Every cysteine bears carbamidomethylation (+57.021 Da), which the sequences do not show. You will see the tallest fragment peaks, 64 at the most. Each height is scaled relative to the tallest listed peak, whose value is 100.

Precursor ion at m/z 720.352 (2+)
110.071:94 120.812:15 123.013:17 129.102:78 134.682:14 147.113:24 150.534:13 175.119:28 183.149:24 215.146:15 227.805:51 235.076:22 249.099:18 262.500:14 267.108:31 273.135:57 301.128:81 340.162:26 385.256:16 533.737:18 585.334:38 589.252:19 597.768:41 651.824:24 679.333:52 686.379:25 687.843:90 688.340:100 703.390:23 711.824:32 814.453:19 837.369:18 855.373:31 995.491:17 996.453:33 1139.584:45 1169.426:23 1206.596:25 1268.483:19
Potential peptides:
  HYTSHQTPNQVK (very high)
PTMs: none; Bond coverage: 8 of 11; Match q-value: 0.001; From protein: Serine/threonine-protein kinase greatwall (Mastl, Q8C0P0); Organism: Mus musculus; Measured neutral mass: 1438.689 Da
Assigned peaks:
110.071 → imm(H)
129.102 → y1-H2O
147.113 → y1
273.135 → a2
301.128 → b2
340.162 → PNQ internal
533.737 → b9++
585.334 → y5
589.252 → b10-NH3++
597.768 → b10++
651.824 → y11++
686.379 → y6
814.453 → y7
837.369 → b7-H2O
855.373 → b7
1139.584 → y10

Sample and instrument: This sample is of Mus musculus origin. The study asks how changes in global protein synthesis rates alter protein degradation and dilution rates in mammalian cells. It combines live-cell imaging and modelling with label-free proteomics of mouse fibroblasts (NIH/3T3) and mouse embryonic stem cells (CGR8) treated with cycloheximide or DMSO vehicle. Digestion of the proteins employed trypsin. Spectra from Orbitrap Exploris 480, fragmentation method HCD.